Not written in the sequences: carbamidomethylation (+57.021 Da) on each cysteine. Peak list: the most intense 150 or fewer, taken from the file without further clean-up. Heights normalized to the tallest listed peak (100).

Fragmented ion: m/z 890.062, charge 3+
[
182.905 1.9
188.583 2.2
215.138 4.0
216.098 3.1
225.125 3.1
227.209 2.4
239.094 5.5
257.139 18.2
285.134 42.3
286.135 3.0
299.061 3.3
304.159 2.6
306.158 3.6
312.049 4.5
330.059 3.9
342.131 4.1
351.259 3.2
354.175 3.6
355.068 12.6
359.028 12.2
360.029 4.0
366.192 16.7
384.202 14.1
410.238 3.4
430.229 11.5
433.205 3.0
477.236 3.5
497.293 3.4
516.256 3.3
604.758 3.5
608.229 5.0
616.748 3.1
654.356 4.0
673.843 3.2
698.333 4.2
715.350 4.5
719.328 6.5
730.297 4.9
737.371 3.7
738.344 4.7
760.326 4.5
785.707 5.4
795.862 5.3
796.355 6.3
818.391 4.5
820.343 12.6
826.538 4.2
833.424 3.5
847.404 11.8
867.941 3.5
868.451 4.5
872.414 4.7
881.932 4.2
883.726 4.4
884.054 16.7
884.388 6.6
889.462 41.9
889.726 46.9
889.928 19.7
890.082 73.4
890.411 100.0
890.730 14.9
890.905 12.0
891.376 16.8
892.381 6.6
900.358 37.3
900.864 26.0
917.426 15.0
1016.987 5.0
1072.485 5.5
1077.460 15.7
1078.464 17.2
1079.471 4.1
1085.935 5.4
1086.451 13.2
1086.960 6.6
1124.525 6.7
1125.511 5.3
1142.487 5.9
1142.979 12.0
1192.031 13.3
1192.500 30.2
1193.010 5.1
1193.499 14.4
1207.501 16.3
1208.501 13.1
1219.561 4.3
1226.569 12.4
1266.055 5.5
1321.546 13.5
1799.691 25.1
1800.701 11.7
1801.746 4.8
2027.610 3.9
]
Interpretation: HFVINGSIPEDHEDWASNGEEER at M+1 (confidence 0.75); alternatively HFVIN(+0.98)GSIPEDHEDWASNGEEER (confidence 0.10)
Organism: Homo sapiens | Measured neutral mass: 2667.164 Da (M+1 peak)
Fragment assignments (top candidate):
ion	m/z
a2	257.139
b2	285.134
b2 isotope	286.135
y2	304.159
int(PED)	342.131
b3-H2O	366.192
b3	384.202
y3	433.205
b4	497.293
int(PEDHE)	608.229
b7-H2O	737.371
b13 2+	738.344
b14 2+	795.862
y7	820.343
b8	868.451
precursor-H2O 3+	883.726
precursor-NH3 3+	884.054
precursor-NH3 3+ isotope	884.388
precursor 3+	889.726
y15 2+	900.358
y15 2+ isotope	900.864
y9	1077.460
y9 isotope	1078.464
y9 2nd isotope	1079.471
y19 2+	1085.935
y20 2+	1142.487
y21 2+	1192.031
y10	1192.500
y10 isotope	1193.499
y11	1321.546
y15	1799.691
y15 isotope	1800.701

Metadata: Taxonomy: Homo sapiens. The sample: material: cell lysate tryptic digest; method: 1D RP UHPLC-MS/MS, 360 min gradient. Fragmented using HCD.